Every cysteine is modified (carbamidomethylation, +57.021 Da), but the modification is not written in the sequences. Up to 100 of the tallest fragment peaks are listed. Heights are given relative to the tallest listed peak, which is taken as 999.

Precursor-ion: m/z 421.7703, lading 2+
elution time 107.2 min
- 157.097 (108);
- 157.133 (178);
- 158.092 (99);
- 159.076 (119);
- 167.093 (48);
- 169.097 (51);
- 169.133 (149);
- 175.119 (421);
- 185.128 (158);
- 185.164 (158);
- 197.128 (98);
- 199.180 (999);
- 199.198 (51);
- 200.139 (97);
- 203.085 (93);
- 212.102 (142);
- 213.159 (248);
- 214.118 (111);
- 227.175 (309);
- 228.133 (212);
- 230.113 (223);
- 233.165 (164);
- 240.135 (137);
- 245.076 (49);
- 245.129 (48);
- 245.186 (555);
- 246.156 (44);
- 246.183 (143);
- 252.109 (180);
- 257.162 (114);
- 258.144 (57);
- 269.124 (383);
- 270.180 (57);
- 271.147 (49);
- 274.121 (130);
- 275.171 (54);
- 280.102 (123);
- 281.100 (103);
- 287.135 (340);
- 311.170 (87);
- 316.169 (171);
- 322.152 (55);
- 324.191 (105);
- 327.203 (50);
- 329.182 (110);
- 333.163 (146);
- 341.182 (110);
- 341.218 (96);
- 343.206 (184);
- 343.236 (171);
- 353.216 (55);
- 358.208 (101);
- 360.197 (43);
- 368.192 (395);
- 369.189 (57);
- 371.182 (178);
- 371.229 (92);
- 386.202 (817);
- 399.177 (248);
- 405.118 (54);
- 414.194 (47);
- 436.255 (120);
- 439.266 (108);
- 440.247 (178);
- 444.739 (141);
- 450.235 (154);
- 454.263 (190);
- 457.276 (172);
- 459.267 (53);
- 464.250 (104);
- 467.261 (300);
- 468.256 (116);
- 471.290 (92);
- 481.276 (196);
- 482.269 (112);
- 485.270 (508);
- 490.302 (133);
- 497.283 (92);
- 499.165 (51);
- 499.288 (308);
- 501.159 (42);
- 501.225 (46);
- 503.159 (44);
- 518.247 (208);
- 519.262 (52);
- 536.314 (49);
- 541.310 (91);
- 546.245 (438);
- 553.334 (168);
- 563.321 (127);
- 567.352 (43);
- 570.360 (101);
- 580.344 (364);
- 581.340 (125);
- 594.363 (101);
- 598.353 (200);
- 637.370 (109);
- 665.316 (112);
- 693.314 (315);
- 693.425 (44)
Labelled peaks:
ion	m/z
y2+	245.186
b2+	157.097
b3+	258.144
b4+	386.202
b5+	485.270
b6+	598.353
y2-H2O+	227.175
b3-H2O+	240.135
b4-H2O+	368.192
b5-H2O+	467.261
b6-H2O+	580.344
b7-H2O+	693.425
a4+	358.208
a5+	457.276
a6+	570.360
internal GTQ-H2O	269.124
internal GTQ	287.135
internal TQV-H2O	311.170
internal TQV	329.182
internal QVL	341.218
Best hit: VGTQVLLI (prob. 99%)
Elemental formula: C39H71N9O11 | Precursor error: -1.5 ppm | Backbone bonds with an ion: 5 of 7 | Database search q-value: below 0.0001 | Protein match: ErfK/YbiS/YcfS/YnhG family protein/Tat domain protein (SPO0075, Q5LWL8) | Measured neutral mass: 841.526 Da | Residues whose order the peaks leave open: V1-G2

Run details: Species listed for the study: Alteromonas macleodii and Ruegeria pomeroyi DSS-3. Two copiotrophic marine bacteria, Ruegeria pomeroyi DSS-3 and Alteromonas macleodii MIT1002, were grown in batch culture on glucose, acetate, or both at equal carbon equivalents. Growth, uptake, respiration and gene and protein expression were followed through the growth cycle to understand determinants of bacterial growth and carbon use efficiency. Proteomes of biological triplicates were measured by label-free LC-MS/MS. Conditions of this sample: strain: DSS-3; material: cells; medium: acetate. The peptides result from digestion with trypsin. Mass spectrometer: Orbitrap Fusion.